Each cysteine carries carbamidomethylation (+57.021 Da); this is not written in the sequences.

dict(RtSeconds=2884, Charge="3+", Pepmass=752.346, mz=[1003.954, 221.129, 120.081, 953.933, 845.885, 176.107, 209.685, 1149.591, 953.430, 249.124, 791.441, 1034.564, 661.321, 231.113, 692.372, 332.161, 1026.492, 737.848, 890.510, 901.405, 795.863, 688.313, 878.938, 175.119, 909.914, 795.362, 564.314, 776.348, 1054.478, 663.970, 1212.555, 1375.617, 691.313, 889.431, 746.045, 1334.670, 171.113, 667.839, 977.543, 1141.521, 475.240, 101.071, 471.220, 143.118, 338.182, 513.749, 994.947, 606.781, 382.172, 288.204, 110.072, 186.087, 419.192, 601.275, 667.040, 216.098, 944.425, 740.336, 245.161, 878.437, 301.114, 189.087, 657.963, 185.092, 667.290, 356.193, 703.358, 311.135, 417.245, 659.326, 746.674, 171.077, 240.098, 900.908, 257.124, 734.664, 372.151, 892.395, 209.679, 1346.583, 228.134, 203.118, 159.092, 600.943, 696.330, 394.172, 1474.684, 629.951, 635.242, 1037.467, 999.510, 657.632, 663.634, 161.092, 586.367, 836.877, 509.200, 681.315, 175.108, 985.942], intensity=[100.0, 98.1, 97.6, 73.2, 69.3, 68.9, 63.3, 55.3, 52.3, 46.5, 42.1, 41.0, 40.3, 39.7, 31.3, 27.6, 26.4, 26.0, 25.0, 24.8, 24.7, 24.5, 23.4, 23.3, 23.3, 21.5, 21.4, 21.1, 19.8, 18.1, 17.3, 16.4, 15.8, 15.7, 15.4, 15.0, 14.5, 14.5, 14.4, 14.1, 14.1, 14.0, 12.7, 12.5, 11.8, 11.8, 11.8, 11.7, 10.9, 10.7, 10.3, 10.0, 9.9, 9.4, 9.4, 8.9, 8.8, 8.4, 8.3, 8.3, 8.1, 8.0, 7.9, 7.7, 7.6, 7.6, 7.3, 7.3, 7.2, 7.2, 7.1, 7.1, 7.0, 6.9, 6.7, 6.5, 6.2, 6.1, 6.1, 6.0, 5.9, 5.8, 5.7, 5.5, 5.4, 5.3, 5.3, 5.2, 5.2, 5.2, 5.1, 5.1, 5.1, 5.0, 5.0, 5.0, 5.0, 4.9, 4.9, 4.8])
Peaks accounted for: 175.119 -> y1 +R, 338.182 -> y2 +Y, 475.240 -> y3 +H, 661.321 -> y4 +W, 776.348 -> y5 +D, 889.431 -> y6 +L, 1026.492 -> y7 +H, 513.749 -> y7++, 1141.521 -> y8 +D, 1212.555 -> y9 +A, 606.781 -> y9++, 1375.617 -> y10 +Y, 688.313 -> y10++, 1474.684 -> y11 +V, 737.848 -> y11++, 795.362 -> y12++ +D, 845.885 -> y13++ +T, 909.914 -> y14++ +Q, 953.430 -> y15++ +S, 1003.954 -> y16++ +T, 1054.478 -> y17++ +T, 249.124 -> b2 +FT, 740.336 -> b13++, 836.877 -> y13-H2O++, 900.908 -> y14-H2O++, 901.405 -> y14-NH3++, 944.425 -> y15-H2O++, 994.947 -> y16-H2O++, 231.113 -> b2-H2O, 332.161 -> b3-H2O, 419.192 -> b4-H2O, 221.129 -> a2, 746.674 -> prec-NH3+++, 161.092 -> int. TS-CO, 171.077 -> int. TS-H2O, 189.087 -> int. TS, 216.098 -> int. SQ, 101.071 -> Q immonium, 110.072 -> H immonium, 120.081 -> F immonium, 159.092 -> W immonium, 795.863 -> y12++ isotope, 953.933 -> y15++ isotope
Sequence: FTTSQTDVYADHLDWHYR
Probability correct: 0.99
Competing matches: none in contention
Share of listed intensity explained: 59% | Bonds covered: 17 of 17 | Protein match: Pre-mRNA cleavage complex 2 protein Pcf11 (PCF11, O94913) | Species: Homo sapiens | Neutral mass: 2254.016 Da | Order taken from the database: none

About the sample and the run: The sample was taken from Homo sapiens. Protein digestion was performed with trypsin. Dissociation method: HCD.